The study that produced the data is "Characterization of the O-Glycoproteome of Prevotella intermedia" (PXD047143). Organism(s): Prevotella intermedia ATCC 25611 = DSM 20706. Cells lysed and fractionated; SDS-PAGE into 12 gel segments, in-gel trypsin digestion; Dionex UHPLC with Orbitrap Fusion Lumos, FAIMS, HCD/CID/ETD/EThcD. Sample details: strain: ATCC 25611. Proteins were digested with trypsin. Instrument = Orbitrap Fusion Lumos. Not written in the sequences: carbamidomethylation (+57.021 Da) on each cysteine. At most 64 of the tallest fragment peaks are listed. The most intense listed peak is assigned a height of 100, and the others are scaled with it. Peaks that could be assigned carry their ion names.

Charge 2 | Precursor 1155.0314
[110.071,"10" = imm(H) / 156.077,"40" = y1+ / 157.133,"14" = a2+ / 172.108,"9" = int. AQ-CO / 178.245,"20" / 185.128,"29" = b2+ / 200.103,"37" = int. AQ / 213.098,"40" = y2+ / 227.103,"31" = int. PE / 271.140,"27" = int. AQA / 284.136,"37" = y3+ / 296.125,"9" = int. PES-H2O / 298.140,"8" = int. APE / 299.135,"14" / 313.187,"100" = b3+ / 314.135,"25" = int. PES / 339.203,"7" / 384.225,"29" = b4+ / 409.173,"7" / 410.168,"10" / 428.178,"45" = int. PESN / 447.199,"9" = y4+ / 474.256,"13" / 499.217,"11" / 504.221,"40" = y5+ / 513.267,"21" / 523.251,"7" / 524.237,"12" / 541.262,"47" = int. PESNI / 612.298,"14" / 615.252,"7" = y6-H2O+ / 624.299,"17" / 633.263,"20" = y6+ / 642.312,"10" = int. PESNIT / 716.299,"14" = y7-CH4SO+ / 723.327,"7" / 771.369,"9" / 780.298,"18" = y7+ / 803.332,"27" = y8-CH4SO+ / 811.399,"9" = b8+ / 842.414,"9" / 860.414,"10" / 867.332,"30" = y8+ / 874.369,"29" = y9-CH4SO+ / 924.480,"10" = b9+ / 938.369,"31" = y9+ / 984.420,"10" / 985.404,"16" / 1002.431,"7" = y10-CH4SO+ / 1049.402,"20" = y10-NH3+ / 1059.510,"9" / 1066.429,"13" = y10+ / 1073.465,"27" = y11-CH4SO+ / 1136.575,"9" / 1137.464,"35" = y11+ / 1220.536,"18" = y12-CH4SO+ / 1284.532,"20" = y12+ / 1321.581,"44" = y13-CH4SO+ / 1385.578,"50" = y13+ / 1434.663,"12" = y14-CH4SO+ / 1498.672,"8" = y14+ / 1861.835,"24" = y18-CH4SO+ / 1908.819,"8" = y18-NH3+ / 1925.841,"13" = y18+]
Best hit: IAQAPESNITFAQASM[Oxidation]EGYAGH, 99%
Calculated mass: 2308.0430 Da
Mass error: +2.3 ppm
Neutral mass: 2308.048 Da
Cleavage: one end was not made by the enzyme
Order not fixed by the main ion series: I1-A2, P5-N8